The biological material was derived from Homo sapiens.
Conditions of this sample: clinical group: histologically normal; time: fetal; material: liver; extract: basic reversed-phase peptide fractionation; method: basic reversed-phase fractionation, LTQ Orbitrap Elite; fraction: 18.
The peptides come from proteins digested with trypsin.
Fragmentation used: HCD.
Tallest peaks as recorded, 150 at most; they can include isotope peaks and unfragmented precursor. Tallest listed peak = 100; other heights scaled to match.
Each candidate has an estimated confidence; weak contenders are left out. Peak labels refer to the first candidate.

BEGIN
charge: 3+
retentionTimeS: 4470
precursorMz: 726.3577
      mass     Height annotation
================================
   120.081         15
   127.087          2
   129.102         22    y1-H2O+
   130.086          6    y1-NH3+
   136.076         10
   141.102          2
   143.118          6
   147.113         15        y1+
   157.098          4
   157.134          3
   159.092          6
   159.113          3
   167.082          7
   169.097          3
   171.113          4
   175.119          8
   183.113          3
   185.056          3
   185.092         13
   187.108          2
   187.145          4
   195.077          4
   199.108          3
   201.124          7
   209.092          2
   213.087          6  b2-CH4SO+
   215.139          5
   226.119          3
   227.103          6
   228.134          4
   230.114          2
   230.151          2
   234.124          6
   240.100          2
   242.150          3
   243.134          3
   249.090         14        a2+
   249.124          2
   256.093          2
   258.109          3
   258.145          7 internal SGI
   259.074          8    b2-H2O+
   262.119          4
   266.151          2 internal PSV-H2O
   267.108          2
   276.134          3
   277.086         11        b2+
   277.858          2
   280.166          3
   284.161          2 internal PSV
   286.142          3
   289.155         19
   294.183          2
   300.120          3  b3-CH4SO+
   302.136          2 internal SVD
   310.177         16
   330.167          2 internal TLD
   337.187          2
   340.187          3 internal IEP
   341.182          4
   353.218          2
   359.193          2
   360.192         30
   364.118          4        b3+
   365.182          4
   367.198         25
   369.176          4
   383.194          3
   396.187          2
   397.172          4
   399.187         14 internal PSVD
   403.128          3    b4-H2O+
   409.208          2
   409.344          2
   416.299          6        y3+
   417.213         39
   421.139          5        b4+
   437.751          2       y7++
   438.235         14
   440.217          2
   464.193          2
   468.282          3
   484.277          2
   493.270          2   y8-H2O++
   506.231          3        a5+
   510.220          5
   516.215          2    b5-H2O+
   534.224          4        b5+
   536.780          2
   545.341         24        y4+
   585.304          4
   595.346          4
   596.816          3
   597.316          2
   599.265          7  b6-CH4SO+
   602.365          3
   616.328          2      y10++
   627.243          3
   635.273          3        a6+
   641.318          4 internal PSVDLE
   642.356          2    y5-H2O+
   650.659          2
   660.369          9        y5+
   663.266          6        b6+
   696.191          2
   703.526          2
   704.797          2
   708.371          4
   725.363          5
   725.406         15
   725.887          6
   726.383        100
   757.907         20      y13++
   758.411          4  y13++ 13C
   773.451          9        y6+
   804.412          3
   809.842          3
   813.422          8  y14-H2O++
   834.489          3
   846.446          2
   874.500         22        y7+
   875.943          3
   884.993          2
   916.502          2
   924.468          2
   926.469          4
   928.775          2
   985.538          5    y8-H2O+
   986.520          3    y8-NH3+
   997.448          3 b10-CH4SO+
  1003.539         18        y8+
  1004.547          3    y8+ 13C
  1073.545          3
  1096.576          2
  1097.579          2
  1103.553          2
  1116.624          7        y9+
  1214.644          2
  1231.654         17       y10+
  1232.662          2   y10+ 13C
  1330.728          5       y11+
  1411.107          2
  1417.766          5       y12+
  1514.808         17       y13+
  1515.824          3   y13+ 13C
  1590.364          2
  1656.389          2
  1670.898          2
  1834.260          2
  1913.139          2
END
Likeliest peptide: M[Oxidation]ESGIEPSVDLETLDERIK
Est. probability: 0.99
Chemical formula: C91H153N23O36S | Calculated mass: 2176.0569 Da | Error: -2.6 ppm | Protein: Glucose-induced degradation protein 8 homolog (GID8, Q9NWU2) | Residues: 51-69 | Taxon: Homo sapiens | Measured neutral mass: 2176.051 Da